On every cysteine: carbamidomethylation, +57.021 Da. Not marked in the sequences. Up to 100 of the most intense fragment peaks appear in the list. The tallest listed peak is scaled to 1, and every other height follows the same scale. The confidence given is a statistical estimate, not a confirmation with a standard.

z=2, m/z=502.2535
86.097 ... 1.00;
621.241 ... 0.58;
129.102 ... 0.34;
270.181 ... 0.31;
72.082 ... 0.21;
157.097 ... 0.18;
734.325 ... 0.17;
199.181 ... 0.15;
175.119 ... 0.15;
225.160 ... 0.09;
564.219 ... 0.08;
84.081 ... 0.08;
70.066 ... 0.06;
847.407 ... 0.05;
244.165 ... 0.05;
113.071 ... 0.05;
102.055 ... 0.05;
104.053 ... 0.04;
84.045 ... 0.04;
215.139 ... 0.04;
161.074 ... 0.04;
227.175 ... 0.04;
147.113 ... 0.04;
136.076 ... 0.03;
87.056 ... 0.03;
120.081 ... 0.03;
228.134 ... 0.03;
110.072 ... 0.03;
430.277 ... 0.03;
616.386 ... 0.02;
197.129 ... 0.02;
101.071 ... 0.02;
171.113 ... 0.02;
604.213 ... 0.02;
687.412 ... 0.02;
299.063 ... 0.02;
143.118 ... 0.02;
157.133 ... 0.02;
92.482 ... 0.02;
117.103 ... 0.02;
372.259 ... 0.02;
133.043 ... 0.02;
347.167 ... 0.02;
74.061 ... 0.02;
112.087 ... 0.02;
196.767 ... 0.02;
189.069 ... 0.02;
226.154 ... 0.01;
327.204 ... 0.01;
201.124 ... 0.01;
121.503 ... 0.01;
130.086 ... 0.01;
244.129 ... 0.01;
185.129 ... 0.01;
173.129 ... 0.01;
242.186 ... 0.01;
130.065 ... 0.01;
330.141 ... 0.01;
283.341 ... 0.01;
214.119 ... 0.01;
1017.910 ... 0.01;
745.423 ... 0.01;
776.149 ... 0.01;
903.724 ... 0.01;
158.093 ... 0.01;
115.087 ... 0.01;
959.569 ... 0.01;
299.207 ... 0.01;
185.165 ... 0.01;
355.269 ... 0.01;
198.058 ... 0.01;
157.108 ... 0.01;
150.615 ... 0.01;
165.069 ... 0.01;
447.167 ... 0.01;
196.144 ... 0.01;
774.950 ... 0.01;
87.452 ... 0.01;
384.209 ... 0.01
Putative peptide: GVLLGGCGDR (0.99)
Modified residues: only the fixed ones
Formula: C40H70N14O14S
Calculated mass: 1002.4917 Da
Mass error: +0.8 ppm
Bond coverage: 6 of 9
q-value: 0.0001
Protein match: 4-aminobutyrate aminotransferase, mitochondrial (abat, A0A8C4DWV3)
Protein positions: 468-477
Organism: Dicentrarchus labrax
Observed mass: 1002.492 Da
Residues the ladder does not order: G1-V2, G6-C7, G8-D9
Fragment matches: {"175.12": "y1", "347.17": "y3", "564.22": "y5", "621.24": "y6", "734.33": "y7", "847.41": "y8", "157.10": "b2", "270.18": "b3", "157.11": "y1-H2O", "158.09": "y1-NH3", "330.14": "y3-NH3", "604.21": "y6-NH3", "129.10": "a2", "242.19": "a3", "143.12": "int(LG-CO)", "171.11": "int(LG)", "199.18": "int(LL-CO)", "227.18": "int(LL)", "228.13": "int(LGG)", "72.08": "immonium V", "86.10": "immonium L/I", "112.09": "immonium R-NH3", "133.04": "immonium C(cam)"}

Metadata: This one is from Dicentrarchus labrax. Experimental condition: material: liver; time: 85 days of feeding. Digest: trypsin. MS instrument: Q Exactive.